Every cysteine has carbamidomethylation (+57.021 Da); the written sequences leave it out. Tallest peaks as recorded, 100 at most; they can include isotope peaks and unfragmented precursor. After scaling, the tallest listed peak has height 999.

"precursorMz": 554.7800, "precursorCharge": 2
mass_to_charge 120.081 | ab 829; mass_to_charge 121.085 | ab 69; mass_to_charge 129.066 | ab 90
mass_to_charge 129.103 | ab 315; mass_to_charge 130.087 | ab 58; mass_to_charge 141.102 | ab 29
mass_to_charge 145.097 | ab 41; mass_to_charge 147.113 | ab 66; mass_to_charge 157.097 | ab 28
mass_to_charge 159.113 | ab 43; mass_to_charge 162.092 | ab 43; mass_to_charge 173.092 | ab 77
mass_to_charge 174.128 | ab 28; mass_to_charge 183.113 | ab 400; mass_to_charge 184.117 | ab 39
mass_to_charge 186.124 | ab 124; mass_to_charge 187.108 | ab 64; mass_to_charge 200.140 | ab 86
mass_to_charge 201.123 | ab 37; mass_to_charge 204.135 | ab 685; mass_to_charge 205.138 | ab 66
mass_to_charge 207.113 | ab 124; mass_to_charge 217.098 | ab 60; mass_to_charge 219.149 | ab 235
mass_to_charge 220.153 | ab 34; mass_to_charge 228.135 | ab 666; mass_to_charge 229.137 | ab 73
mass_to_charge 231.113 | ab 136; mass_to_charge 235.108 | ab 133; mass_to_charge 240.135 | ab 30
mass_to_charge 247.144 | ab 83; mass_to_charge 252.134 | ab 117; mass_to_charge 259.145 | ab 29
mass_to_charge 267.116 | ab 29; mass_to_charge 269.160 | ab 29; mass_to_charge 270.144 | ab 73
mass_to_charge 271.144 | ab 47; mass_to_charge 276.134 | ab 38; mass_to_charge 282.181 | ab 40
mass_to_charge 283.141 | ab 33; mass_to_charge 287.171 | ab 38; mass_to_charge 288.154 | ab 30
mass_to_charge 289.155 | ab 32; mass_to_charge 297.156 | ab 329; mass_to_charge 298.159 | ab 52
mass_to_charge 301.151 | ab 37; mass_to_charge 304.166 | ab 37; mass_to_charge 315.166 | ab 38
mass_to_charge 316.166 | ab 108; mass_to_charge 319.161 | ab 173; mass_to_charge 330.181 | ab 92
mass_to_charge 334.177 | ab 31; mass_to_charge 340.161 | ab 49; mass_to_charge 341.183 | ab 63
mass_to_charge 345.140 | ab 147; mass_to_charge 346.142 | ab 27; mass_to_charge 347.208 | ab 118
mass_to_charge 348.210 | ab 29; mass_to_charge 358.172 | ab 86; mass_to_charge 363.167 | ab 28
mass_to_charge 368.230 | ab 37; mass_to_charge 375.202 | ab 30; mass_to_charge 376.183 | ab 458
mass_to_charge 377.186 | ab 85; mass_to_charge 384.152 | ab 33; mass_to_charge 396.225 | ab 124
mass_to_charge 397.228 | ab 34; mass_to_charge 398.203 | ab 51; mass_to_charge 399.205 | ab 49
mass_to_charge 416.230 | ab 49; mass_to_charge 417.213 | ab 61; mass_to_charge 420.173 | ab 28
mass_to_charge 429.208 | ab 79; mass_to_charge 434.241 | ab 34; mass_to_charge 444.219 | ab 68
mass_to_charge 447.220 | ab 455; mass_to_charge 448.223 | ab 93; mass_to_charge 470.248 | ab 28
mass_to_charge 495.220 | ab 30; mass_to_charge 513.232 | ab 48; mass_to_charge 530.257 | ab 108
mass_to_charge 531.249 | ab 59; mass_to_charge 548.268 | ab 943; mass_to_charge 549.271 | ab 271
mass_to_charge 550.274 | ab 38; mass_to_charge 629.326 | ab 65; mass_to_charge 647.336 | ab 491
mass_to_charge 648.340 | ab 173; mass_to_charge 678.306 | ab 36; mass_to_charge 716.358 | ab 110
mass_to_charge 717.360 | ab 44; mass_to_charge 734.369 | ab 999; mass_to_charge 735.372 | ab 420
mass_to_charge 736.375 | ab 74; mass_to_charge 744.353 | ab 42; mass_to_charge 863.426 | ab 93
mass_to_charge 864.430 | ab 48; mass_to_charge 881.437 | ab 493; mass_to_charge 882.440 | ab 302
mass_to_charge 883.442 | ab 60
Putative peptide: AGVFSVTAGDGK
Confidence: 90%
Protein: Dihydropyrimidinase (DPYS, Q14117); Taxon: Homo sapiens; Observed mass: 1107.545 Da; Order not shown by the fragments: A1-G2
Annotation:
- 120.081: immonium F
- 121.085: immonium F M+1
- 129.066: b2+
- 129.103: y1-H2O+
- 130.087: y1-NH3+
- 145.097: TA-CO internal
- 147.113: y1+
- 157.097: GV internal
- 173.092: TA internal
- 183.113: VT-H2O internal
- 184.117: VT-H2O internal M+1
- 186.124: y2-H2O+
- 187.108: y2-NH3+
- 200.140: a3+
- 201.123: VT internal
- 204.135: y2+
- 205.138: y2+ M+1
- 207.113: FS-CO internal
- 217.098: FS-H2O internal
- 219.149: VF-CO internal
- 220.153: VF-CO internal M+1
- 228.135: b3+
- 229.137: b3+ M+1
- 235.108: FS internal
- 247.144: VF internal
- 270.144: SVT-H2O internal
- 288.154: SVT internal
- 301.151: y3-H2O+
- 304.166: GVF internal
- 315.166: y7-H2O++
- 316.166: VFS-H2O internal
- 319.161: y3+
- 334.177: VFS internal
- 345.140: TAGD internal
- 346.142: TAGD internal M+1
- 347.208: a4+
- 348.210: a4+ M+1
- 358.172: y4-H2O+
- 375.202: b4+
- 376.183: y4+
- 377.186: y4+ M+1
- 429.208: y5-H2O+
- 447.220: y5+
- 448.223: y5+ M+1
- 530.257: y6-H2O+
- 548.268: y6+
- 549.271: y6+ M+1
- 550.274: y6+ M+2
- 629.326: y7-H2O+
- 647.336: y7+
- 648.340: y7+ M+1
- 716.358: y8-H2O+
- 717.360: y8-H2O+ M+1
- 734.369: y8+
- 735.372: y8+ M+1
- 736.375: y8+ M+2
- 863.426: y9-H2O+
- 864.430: y9-H2O+ M+1
- 881.437: y9+
- 882.440: y9+ M+1
- 883.442: y9+ M+2

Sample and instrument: Sample source (organism): Homo sapiens. Fragmentation type: HCD.